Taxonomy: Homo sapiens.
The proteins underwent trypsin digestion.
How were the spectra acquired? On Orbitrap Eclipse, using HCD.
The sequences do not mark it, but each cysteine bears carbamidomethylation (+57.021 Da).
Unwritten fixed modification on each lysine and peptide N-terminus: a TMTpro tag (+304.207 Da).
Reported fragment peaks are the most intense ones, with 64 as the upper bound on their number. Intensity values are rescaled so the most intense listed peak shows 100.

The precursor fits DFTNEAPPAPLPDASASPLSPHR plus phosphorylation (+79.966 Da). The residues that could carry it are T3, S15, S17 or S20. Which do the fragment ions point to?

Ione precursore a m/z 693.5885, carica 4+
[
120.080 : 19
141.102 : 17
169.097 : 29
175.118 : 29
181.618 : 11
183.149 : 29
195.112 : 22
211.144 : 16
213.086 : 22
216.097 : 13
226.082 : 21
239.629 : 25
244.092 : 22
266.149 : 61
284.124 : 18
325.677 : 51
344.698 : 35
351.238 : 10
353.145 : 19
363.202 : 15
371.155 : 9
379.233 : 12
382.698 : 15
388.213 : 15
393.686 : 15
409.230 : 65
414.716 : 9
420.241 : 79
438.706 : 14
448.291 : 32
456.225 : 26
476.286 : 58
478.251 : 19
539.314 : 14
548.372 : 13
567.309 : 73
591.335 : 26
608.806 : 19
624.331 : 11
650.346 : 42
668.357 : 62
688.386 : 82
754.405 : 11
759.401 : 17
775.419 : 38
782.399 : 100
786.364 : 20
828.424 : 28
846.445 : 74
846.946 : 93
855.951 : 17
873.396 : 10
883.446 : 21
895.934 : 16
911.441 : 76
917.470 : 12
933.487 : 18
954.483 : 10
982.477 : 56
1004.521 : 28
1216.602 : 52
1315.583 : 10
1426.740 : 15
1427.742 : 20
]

It is on S20, making the peptide DFTNEAPPAPLPDASASPLS[Phospho]PHR. A fit to y6++ at 393.686 and y6 at 786.364 is obtained with S20 and not with S17. Putting the modification on S20 matches y6++ at 393.686, y6 at 786.364 and y7 at 873.396; putting it on S15 does not. There is a fit between b3 at 668.357, b4 at 782.399 and b5 at 911.441 and S20, and none between b3 at 668.357, b4 at 782.399 and b5 at 911.441 and T3.

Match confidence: almost certain, 99%
Identified fragments: F immonium at 120.080; int(AP-CO) at 141.102; int(AP) at 169.097; y1 at 175.118; int(PL-CO) at 183.149; int(PP) at 195.112; int(PL) at 211.144; int(PD) at 213.086; int(TN) at 216.097; int(NE-H2O) at 226.082; y4-H3PO4++ at 239.629; int(NE) at 244.092; int(APP) at 266.149; int(PDA) at 284.124; y6-H3PO4++ at 344.698; int(PPAP) at 363.202; int(PDAS) at 371.155; int(PAPL) at 379.233; y7-H3PO4++ at 388.213; y6++ at 393.686; y3 at 409.230; b1 at 420.241; int(PPAPL) at 476.286; y4-H3PO4 at 478.251; a2 at 539.314; b2 at 567.309; y5-H3PO4 at 591.335; y12-H3PO4++ at 608.806; b3-H2O at 650.346; b3 at 668.357; y6-H3PO4 at 688.386; a4 at 754.405; y7-H3PO4 at 775.419; b4 at 782.399; y6 at 786.364; y7 at 873.396; a5 at 883.446; b5 at 911.441; y9-H3PO4 at 933.487; a6 at 954.483; b6 at 982.477; y10-H3PO4 at 1004.521; y12-H3PO4 at 1216.602; y14-H3PO4 at 1426.740; y14-H3PO4 M+1 at 1427.742